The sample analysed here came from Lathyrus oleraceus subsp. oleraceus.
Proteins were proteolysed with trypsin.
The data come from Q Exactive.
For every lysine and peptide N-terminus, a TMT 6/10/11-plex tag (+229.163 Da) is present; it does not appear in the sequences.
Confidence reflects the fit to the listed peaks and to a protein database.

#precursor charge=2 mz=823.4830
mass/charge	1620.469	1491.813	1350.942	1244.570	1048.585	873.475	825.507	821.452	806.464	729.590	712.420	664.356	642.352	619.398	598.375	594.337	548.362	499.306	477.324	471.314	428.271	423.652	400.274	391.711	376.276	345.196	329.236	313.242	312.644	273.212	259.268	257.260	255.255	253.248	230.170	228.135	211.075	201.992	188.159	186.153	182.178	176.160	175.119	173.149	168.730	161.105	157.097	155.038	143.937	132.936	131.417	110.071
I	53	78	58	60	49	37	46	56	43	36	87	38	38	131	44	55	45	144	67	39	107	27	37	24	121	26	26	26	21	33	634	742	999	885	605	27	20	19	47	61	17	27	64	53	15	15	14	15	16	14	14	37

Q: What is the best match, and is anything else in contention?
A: PTAVNLSDAATK [99%]

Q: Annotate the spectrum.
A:
230.170 → cleaved tag
376.276 → y1
400.274 → a2
428.271 → b2
471.314 → a3
477.324 → y2
499.306 → b3
548.362 → y3
598.375 → b4
619.398 → y4
712.420 → b5
821.452 → y6
825.507 → b6
1048.585 → y8

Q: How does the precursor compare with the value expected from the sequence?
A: With a calculated m/z of 823.4799, the error comes to +3.8 ppm.